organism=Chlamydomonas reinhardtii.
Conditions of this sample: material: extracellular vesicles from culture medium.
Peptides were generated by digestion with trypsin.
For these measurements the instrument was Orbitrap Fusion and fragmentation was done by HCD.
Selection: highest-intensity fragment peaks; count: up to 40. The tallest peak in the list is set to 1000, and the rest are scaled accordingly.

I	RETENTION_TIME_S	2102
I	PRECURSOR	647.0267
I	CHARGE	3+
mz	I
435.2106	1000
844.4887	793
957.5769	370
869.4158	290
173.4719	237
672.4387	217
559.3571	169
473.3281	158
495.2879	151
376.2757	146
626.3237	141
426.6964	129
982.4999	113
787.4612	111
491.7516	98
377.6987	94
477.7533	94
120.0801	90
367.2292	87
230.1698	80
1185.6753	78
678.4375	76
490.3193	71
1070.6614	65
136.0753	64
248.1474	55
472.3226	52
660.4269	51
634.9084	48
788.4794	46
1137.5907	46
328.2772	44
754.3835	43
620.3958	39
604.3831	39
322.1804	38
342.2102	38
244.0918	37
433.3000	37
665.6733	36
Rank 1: (tmt)-HQMQDLIGDLSLLAR (0.99)
Mass error: +1.2 ppm
Share of listed intensity explained: 76%
Backbone bonds with an ion: 11 of 14
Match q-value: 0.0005
From protein: UDP-3-O-acyl-N-acetylglucosamine deacetylase (CHLRE_16g653350v5, A0A2K3CSZ9)
Residues the ladder does not order: L12-R15
What each peak is: 472.3226 -> y4 | 559.3571 -> y5 | 672.4387 -> y6 | 787.4612 -> y7 | 844.4887 -> y8 | 957.5769 -> y9 | 1070.6614 -> y10 | 1185.6753 -> y11 | 367.2292 -> b1 | 495.2879 -> b2 | 248.1474 -> b2++ | 626.3237 -> b3 | 754.3835 -> b4 | 377.6987 -> b4++ | 869.4158 -> b5 | 435.2106 -> b5++ | 982.4999 -> b6 | 491.7516 -> b6++ | 342.2102 -> y3-NH3 | 426.6964 -> b5-NH3++ | 244.0918 -> int QD | 230.1698 -> whole tag